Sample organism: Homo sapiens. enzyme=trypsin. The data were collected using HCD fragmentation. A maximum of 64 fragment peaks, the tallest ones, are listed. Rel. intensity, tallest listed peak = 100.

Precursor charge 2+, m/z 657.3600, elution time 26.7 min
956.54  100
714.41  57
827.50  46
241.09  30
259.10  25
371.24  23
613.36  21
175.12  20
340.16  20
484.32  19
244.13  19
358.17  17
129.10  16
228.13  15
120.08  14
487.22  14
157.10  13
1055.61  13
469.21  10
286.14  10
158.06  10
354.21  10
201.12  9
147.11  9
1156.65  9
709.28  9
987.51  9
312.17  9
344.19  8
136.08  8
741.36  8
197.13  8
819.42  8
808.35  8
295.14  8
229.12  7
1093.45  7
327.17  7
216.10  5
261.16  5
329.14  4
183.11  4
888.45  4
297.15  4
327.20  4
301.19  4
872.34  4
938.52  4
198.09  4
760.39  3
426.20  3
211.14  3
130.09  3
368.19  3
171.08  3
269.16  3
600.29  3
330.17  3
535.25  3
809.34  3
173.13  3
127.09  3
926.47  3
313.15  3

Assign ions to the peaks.
175.12 y1 +R | 371.24 y3 +PV | 484.32 y4 +L | 613.36 y5 +E | 714.41 y6 +T | 827.50 y7 +I | 956.54 y8 +E | 1055.61 y9 +V | 1156.65 y10 +T | 158.06 b1 +[Carbamyl]-N | 259.10 b2 +T | 358.17 b3 +V | 487.22 b4 +E | 600.29 b5 +I | 354.21 y3-NH3 | 938.52 y8-H2O | 241.09 b2-H2O | 340.16 b3-H2O | 469.21 b4-H2O | 173.13 internal TV-CO | 183.11 internal TV-H2O | 197.13 internal PV | 201.12 internal TV | 211.14 internal LP | 229.12 internal VE

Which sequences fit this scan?
[Carbamyl]-NTVEITELPVR, almost certain

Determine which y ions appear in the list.
y1, y3, y4, y5, y6, y7, y8, y9 and y10.